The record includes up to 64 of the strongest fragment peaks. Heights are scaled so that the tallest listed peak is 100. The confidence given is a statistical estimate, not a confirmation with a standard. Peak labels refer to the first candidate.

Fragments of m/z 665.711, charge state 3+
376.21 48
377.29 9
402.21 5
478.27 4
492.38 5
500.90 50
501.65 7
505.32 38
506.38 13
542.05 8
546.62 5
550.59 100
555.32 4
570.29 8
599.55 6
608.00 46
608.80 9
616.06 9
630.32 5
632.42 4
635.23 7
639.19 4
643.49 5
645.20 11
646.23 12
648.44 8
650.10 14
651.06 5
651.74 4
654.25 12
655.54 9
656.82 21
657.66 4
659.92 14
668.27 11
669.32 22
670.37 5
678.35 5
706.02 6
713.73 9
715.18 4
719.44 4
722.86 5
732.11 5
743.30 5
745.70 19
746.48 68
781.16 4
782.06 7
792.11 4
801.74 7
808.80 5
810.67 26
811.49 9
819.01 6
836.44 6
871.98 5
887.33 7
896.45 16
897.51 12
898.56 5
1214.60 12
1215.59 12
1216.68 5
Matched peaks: 376.21 (y1 +K[+229.1629]), 505.32 (y2 +E), 668.27 (y3 +Y), 896.45 (y5 +DI), 402.21 (b2 +[+229.1629]-TA), 645.20 (b5 +SGV), 887.33 (b7 +NQ), 500.90 (b8++ +L), 550.59 (b9++ +V), 1214.60 (b10 +D), 608.00 (b10++), 810.67 (b13++ +IYE), 655.54 (b11-H2O++), 745.70 (b12++ or y11-NH3++), 659.92 (prec-H2O+++), 377.29 (y1 iso1), 506.38 (y2 iso1), 1215.59 (b10 iso1)
Assignment: [+229.1629]-TASGVNQLVDIYEK[+229.1629] [near certain]
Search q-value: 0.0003; Residues whose order the peaks leave open: T1-A2, S3-V5, N6-Q7

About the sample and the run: Sample: Homo sapiens. The proteins had been digested by trypsin. Spectra from Orbitrap Fusion, fragmentation method CID. Expect fragment mass errors of up to 0.5 m/z.